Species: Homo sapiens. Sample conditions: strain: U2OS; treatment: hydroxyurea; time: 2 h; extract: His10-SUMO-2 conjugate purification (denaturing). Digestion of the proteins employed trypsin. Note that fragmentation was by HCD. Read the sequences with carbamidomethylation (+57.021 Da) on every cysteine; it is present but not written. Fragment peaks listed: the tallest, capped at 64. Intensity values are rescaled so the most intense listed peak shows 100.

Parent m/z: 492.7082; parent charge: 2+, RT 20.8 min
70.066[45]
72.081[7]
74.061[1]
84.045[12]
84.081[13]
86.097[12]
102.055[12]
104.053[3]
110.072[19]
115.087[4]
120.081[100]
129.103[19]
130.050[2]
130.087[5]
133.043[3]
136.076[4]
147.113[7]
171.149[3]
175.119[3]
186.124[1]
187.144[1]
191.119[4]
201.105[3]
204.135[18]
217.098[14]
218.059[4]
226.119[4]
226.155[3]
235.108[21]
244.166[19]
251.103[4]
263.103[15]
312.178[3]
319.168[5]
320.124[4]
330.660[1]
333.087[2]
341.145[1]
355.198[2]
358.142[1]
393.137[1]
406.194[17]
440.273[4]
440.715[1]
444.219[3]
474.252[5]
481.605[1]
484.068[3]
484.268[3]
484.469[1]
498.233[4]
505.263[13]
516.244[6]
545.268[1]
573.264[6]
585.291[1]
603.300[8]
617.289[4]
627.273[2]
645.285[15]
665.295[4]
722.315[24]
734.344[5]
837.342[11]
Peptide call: FDGCVSDGK
Reliability: firm, 99%
Formula: C40H61N11O16S
Explained intensity: 53%
Source protein: Zinc finger homeobox protein 4 (ZFHX4, Q86UP3)
Position in protein: 265-273
Order taken from the database: S6-D7
Explained peaks:
| m/z | ion |
|---|---|
| 147.113 | y1 +K |
| 204.135 | y2 +G |
| 406.194 | y4 +SD |
| 505.263 | y5 +V |
| 665.295 | y6 +C |
| 722.315 | y7 +G |
| 837.342 | y8 +D |
| 263.103 | b2 +FD |
| 320.124 | b3 +G |
| 129.103 | y1-H2O |
| 130.087 | y1-NH3 |
| 186.124 | y2-H2O |
| 235.108 | a2 |
| 218.059 | internal GC |
| 333.087 | internal DGC |
| 72.081 | V immonium |
| 84.081 | K-NH3 immonium |
| 120.081 | F immonium |
| 133.043 | C(cam) immonium |